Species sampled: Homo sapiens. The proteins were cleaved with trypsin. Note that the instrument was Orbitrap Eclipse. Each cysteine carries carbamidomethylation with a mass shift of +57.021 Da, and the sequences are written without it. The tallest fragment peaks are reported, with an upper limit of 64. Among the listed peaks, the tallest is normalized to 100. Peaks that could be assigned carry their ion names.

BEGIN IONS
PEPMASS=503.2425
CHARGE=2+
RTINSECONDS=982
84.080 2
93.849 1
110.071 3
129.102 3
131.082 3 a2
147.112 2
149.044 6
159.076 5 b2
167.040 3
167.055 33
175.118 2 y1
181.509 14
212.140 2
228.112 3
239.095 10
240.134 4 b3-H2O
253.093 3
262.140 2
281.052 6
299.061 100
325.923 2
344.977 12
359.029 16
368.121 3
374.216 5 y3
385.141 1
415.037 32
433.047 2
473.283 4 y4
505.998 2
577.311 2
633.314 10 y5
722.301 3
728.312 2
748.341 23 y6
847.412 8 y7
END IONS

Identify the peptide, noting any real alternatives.
#1 GTVDCVQAR - 99%

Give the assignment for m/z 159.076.
The signal at m/z 159.076 is annotated b2: the first 2 residues (GT), charge 1+.

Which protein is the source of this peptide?
Programmed cell death protein 4 (PDCD4, Q53EL6), residues 284 to 292.

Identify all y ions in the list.
y1, y3, y4, y5, y6 and y7.

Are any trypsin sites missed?
Count: 0.